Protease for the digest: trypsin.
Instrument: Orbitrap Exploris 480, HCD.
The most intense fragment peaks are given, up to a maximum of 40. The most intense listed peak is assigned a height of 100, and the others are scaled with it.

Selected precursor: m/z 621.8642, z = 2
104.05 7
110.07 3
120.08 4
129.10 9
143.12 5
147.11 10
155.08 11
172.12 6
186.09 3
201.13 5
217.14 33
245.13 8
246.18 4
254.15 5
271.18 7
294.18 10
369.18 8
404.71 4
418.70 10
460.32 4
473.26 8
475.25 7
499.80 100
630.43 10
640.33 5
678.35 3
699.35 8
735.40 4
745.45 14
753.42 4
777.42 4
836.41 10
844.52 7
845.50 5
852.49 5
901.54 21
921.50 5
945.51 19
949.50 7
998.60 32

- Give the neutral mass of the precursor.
  With 1.00728 as the proton mass, (m/z − 1.00728) × 2 = 1241.714 Da.

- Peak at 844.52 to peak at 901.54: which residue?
  Here the gap is 57.02, a match for glycine (G) with its residue mass of 57.02.

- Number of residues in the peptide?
  The peptide has 12 residues.

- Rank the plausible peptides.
  * MLPGVDGLTIVK (99%)

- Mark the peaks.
  y1: 147.11
y2: 246.18
y4: 460.32
y6: 630.43
y7: 745.45
y8: 844.52
y9: 901.54
y10: 998.60
y10(2+): 499.80
b2: 245.13
y1-18: 129.10
a2: 217.14
int. PG: 155.08
int. PGV: 254.15
int. PGVD: 369.18
Imm-M: 104.05
Another precursor seems to contribute: AGGIPAVMSELAK [z=2] - b3 186.09, y6 678.35, y7 777.42, y9 945.51